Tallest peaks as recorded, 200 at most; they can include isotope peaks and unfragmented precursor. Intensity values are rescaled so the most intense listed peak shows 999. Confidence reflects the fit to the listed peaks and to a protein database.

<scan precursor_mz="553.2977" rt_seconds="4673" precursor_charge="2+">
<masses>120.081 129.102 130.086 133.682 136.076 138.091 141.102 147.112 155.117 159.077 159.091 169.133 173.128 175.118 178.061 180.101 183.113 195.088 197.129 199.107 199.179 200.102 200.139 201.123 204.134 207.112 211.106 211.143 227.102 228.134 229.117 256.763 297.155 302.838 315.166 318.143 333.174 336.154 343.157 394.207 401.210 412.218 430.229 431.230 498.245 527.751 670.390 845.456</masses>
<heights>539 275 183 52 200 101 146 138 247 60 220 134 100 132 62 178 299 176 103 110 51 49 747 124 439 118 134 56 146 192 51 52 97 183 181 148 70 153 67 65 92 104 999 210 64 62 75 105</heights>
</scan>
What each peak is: 147.112 (y1), 204.134 (y2), 333.174 (y3), 430.229 (y4), 228.134 (b2), 315.166 (b3), 129.102 (y1-H2O), 130.086 (y1-NH3), 412.218 (y4-H2O), 211.106 (b2-NH3), 297.155 (b3-H2O), 200.139 (a2), 173.128 (LS-CO internal), 183.113 (LS-H2O internal), 199.107 (PE-CO internal), 201.123 (LS internal), 211.143 (IP internal), 227.102 (PE internal), 318.143 (SFT-H2O internal), 336.154 (SFT internal), 120.081 (imm(F)), 431.230 (y4 isotope)
Possible peptides:
- NLSFTIPEGK: secure, 99%
Chemical formula: C50H80N12O16 | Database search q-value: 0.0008 | Protein: Lipid A export ATP-binding/permease protein (msbA, B4ET30) | Taxon: Proteus mirabilis | Precursor neutral mass: 1104.581 Da | Order not fixed by the main ion series: N1-L2, F4-I6

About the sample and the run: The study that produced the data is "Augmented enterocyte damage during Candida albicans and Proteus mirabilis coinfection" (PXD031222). Species in the dataset: Candida albicans and Proteus mirabilis HI4320. Recorded for this sample: strain: HI4320; medium: KBM cell culture medium; treatment: none (unconditioned medium); time: 5 h. The enzyme used for digestion was trypsin. The instrument in this experiment was Q Exactive HF.